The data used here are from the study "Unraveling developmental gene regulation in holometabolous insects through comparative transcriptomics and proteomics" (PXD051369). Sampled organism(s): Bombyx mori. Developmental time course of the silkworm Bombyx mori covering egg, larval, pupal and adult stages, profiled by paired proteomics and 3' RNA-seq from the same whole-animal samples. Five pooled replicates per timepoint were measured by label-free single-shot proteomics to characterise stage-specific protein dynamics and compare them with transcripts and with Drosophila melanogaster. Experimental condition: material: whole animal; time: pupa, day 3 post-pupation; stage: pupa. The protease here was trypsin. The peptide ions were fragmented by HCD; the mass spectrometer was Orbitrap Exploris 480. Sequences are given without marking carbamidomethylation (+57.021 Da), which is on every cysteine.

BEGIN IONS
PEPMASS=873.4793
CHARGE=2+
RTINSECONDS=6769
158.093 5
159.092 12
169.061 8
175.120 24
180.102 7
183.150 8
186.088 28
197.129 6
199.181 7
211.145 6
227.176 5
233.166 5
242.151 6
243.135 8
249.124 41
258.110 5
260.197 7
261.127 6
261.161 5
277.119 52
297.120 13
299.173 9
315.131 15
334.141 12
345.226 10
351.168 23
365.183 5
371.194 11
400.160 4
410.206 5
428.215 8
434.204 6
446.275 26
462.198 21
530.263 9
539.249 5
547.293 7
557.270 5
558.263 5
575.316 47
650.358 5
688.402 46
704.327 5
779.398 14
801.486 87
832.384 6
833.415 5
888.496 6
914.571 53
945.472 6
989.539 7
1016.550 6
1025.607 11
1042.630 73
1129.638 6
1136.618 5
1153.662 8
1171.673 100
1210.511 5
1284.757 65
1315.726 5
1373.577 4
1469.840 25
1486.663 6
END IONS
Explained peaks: 175.120 [y(1) +R]; 345.226 [y(3) +GL]; 446.275 [y(4) +T]; 575.316 [y(5) +E]; 688.402 [y(6) +I]; 801.486 [y(7) +L]; 914.571 [y(8) +I]; 1042.630 [y(9) +Q]; 1171.673 [y(10) +E]; 1284.757 [y(11) +L]; 1469.840 [y(13) +GQ]; 277.119 [b(2) +FE]; 334.141 [b(3) +G]; 462.198 [b(4) +Q]; 704.327 [b(6) +LE]; 832.384 [b(7) +Q]; 945.472 [b(8) +I]; 158.093 [y(1)-NH3]; 1025.607 [y(9)-NH3]; 1153.662 [y(10)-H2O]; 557.270 [b(5)-H2O]; 558.263 [b(5)-NH3]; 249.124 [a(2)]; 434.204 [a(4)]; 186.088 [int. GQ]; 199.181 [int. IL-CO]; 227.176 [int. IL]; 242.151 [int. QL]; 243.135 [int. LE]; 258.110 [int. EQ]; 297.120 [int. EGQ-H2O]; 299.173 [int. GQL]; 315.131 [int. EGQ]; 371.194 [int. QLE]; 428.215 [int. EGQL]
Proposed peptide: FEGQLEQILIETGLR
Estimated confidence: 99%
Other possibilities: none found
Modified residues: none
Formula: C78H128N20O25
Monoisotopic mass: 1744.9359 Da
Matched intensity: 81%
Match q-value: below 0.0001
Stretches of unproven order: F1-E2, G13-L14